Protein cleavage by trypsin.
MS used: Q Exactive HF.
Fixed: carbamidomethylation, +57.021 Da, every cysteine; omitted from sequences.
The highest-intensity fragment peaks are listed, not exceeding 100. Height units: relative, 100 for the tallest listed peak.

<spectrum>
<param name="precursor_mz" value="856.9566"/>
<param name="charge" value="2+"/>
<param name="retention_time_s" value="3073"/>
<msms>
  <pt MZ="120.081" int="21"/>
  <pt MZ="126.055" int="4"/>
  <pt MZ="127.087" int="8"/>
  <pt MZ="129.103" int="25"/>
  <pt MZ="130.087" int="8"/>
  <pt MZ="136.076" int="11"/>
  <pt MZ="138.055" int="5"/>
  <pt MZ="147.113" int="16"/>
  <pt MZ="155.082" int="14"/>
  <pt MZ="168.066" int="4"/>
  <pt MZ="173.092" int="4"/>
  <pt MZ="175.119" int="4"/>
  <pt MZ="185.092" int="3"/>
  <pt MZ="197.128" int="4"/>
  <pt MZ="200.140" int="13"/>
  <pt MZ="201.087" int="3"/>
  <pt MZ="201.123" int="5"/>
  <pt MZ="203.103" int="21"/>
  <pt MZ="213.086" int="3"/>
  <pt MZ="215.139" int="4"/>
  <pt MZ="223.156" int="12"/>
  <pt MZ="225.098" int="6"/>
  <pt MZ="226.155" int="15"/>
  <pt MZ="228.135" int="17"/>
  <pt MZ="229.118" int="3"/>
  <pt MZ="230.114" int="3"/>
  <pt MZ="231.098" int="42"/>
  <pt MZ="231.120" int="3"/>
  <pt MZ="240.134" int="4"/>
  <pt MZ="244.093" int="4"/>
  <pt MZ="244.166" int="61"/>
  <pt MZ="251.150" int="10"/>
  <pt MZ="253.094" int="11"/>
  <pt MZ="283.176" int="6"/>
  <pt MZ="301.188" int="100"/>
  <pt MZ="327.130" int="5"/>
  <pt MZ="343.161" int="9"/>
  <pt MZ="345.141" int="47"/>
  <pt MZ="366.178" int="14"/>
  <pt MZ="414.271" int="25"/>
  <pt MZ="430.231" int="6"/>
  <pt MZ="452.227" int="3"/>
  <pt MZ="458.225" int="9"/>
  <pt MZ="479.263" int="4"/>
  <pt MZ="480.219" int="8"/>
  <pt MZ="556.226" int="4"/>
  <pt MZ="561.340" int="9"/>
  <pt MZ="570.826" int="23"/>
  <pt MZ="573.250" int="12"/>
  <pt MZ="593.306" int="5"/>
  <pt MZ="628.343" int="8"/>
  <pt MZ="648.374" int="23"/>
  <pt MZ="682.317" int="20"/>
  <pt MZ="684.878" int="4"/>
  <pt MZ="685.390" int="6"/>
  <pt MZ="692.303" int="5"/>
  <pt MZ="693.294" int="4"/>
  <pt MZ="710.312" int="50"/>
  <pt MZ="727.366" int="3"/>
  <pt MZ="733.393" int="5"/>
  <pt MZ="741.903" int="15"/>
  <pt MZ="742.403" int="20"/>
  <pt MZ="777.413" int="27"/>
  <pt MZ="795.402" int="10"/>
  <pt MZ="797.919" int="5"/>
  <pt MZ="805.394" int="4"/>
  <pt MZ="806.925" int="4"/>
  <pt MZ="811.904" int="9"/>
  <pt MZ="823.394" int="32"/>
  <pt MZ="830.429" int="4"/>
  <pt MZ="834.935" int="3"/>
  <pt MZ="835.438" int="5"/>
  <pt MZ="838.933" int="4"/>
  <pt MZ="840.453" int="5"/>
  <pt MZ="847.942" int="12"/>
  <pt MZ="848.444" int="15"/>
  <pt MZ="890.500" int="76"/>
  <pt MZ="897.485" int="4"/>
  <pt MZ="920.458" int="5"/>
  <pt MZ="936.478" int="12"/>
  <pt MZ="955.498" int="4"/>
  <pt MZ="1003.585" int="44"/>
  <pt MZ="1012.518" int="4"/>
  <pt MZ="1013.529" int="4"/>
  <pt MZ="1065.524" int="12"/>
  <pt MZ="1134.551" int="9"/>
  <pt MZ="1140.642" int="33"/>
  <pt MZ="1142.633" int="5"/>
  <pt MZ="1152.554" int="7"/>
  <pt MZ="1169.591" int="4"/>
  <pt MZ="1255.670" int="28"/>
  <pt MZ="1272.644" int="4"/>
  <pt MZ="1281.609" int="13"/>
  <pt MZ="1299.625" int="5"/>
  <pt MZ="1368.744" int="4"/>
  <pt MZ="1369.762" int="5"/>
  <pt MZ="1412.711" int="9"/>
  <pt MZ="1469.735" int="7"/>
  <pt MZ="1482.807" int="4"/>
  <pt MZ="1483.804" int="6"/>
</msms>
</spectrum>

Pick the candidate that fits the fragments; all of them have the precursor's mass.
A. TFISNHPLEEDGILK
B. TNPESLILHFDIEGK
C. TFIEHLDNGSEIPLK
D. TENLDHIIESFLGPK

D, peptide TENLDHIIESFLGPK.

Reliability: 99%
Ion assignments: 147.11 [y1 +K], 244.17 [y2 +P], 301.19 [y3 +G], 414.27 [y4 +L], 561.34 [y5 +F], 648.37 [y6 +S], 777.41 [y7 +E], 890.50 [y8 +I], 1003.59 [y9 +I], 1140.64 [y10 +H], 570.83 [y10(2+)], 1255.67 [y11 +D], 628.34 [y11(2+)], 1368.74 [y12 +L], 684.88 [y12(2+)], 1482.81 [y13 +N], 741.90 [y13(2+)], 231.10 [b2 +TE], 345.14 [b3 +N], 458.23 [b4 +L], 573.25 [b5 +D], 710.31 [b6 +H], 823.39 [b7 +I], 936.48 [b8 +I], 1065.52 [b9 +E], 1152.55 [b10 +S], 1299.63 [b11 +F], 1412.71 [b12 +L], 1469.74 [b13 +G], 129.10 [y1-H2O], 130.09 [y1-NH3], 226.16 [y2-H2O], 283.18 [y3-H2O], 733.39 [y13-NH3(2+)], 213.09 [b2-H2O], 327.13 [b3-H2O], 556.23 [b5-NH3], 692.30 [b6-H2O], 1134.55 [b10-H2O], 1281.61 [b11-H2O], 203.10 [a2], 430.23 [a4], 682.32 [a6], 795.40 [a7], 847.94 [precursor-H2O(2+)], 127.09 [internal GP-CO], 155.08 [internal GP], 200.14 [internal NL-CO], 201.12 [internal LD-CO], 223.16 [internal HI-CO], 225.10 [internal DH-CO], 228.14 [internal NL], 229.12 [internal LD], 244.09 [internal EN], 251.15 [internal HI], 253.09 [internal DH], 343.16 [internal NLD], 366.18 [internal LDH], 479.26 [internal LDHI], 480.22 [internal NLDH], 120.08 [immonium F], 742.40 [y13(2+) M+1], 848.44 [precursor-H2O(2+) M+1], 1483.80 [y13 M+1]